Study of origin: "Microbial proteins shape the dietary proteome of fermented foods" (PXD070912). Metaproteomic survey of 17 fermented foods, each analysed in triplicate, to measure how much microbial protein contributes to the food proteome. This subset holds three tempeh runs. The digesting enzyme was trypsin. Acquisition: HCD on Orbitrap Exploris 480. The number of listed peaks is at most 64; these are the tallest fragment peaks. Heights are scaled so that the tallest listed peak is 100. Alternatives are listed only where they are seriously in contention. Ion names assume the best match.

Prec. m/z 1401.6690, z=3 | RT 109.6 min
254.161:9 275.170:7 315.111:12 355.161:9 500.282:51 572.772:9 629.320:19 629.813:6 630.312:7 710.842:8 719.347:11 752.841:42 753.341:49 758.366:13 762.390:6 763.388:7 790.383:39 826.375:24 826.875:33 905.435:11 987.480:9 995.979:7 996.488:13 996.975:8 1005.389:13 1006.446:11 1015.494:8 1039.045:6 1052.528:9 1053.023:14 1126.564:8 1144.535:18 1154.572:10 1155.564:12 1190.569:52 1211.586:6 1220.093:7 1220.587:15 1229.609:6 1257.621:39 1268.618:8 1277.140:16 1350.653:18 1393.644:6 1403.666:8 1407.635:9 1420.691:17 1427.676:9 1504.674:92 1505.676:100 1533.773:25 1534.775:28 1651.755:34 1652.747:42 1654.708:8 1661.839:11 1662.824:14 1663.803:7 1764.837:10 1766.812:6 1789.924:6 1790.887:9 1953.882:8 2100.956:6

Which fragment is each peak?
* 275.170 = y2 +QK
* 500.282 = y4 +PQ
* 629.320 = y5 +E
* 758.366 = y6 +E
* 905.435 = y7 +F
* 1190.569 = y10 +PST
* 1407.635 = y12 +GC(cam)
* 1504.674 = y13 +P
* 752.841 = y13 2+
* 1651.755 = y14 +F
* 826.375 = y14 2+
* 1764.837 = y15 +I
* 254.161 = b2 +RP
* 719.347 = b6
* 790.383 = b7 +A
* 1015.494 = b9 +PQ
* 1144.535 = b10 +E
* 572.772 = b10 2+
* 1257.621 = b11 +I
* 1420.691 = b12 +Y
* 710.842 = b12 2+
* 1533.773 = b13 +I
* 1661.839 = b14 +Q
* 995.979 = b18 2+
* 1052.528 = b19 2+ +I
* 1154.572 = b21 2+ +FG
* 1220.093 = b22 2+ +M
* 1403.666 = b12-NH3
* 987.480 = b18-NH3 2+
* 1211.586 = b22-NH3 2+
* 762.390 = a7
* 315.111 = internal PGC(cam)
* 355.161 = internal PQE
* 753.341 = y13 2+ isotope
* 826.875 = y14 2+ isotope
* 996.488 = b18 2+ isotope
* 1053.023 = b19 2+ isotope
* 1220.587 = b22 2+ isotope
* 1505.676 = y13 isotope
* 1534.775 = b13 isotope
* 1652.747 = y14 isotope

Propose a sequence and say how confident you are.
RPSYTNAPQEIYIQQGSGIFGMIFPGC(cam)PSTFEEPQQK
Match probability: 0.99
Close rivals: nothing close

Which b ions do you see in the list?
b2, b6, b7, b9, b10, b11, b12, b13, b14, b18, b19, b21 and b22.

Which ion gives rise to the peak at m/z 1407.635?
Peak m/z 1407.635 -> y12: the last 12 residues (GCPSTFEEPQQK), charge 1+.

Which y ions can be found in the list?
y2, y4, y5, y6, y7, y10, y12, y13, y14 and y15.

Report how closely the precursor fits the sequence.
Calculation gives m/z 1401.6699, hence an error of -0.6 ppm.